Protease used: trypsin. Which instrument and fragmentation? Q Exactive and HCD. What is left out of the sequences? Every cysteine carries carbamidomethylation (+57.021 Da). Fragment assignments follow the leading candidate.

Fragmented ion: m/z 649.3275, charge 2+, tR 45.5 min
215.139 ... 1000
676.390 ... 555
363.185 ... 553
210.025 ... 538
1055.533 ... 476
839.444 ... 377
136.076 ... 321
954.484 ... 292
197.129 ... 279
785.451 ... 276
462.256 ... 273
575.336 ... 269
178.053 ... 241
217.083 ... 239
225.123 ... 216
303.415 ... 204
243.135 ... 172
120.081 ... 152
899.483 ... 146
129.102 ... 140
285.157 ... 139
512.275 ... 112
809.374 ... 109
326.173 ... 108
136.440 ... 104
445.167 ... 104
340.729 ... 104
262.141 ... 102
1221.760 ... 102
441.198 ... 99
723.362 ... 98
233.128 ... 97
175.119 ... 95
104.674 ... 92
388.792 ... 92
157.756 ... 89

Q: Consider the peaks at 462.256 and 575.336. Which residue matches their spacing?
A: The gap is 113.080, which matches leucine or isoleucine (L/I), residue mass 113.084.

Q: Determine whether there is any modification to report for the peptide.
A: No, nothing to report.

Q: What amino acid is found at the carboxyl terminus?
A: Lysine, symbol K.

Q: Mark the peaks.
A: 262.141 y(2) +DK, 363.185 y(3) +T, 462.256 y(4) +V, 575.336 y(5) +L, 676.390 y(6) +T, 839.444 y(7) +Y, 954.484 y(8) +D, 1055.533 y(9) +T, 243.135 b(2) +EL, 129.102 y(1)-H2O, 225.123 b(2)-H2O, 326.173 b(3)-H2O, 441.198 b(4)-H2O, 215.139 a(2), 217.083 int(TD), 136.076 imm. Y

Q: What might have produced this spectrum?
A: ELTDYTLVTDK
Probability: 99%